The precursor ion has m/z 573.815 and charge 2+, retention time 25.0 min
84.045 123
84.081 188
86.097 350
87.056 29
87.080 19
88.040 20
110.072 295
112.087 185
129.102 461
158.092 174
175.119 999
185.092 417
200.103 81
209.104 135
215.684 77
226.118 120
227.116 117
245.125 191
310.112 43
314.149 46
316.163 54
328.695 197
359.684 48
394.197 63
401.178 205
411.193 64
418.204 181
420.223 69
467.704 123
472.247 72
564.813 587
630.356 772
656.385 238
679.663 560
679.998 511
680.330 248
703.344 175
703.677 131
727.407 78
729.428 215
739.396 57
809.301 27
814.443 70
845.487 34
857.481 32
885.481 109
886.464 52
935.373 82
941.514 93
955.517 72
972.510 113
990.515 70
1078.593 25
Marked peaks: 86.097 is imm. L/I | 112.087 is imm. R-NH3 | 158.092 is y1-NH3 | 175.119 is y1 | 245.125 is y2-NH3 | 316.163 is y3-NH3 | 401.178 is b4-NH3 | 418.204 is b4 | 420.223 is y4 | 564.813 is parent-H2O^2 | 630.356 is y6 | 727.407 is b7 | 729.428 is y7 | 814.443 is b8 | 857.481 is a9 | 885.481 is b9 | 972.510 is b10
Leading candidate: SSSRVPLSASR - 99%
PTMs: none
Molecular formula: C46H83N17O17
Monoisotopic mass: 1145.6153 Da
Cleavages seen: 6 of 10
From protein: Kinesin-like protein KIFC1 (Kifc1, Q9QWT9)
Location: 26-36
Precursor neutral mass: 1145.615 Da
Order not shown by the fragments: S1-R4, P6-L7

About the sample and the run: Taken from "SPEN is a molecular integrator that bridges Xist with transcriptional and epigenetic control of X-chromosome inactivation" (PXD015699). Material from Mus musculus was analysed. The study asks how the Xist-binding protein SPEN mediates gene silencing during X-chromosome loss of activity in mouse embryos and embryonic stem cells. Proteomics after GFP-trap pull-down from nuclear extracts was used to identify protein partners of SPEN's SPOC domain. Experimental condition: material: nuclear extract; extract: GFP-trap immunoprecipitate. Protease for the digest: trypsin. Mass spectrometer: Q Exactive HF-X. Fragmentation method: HCD.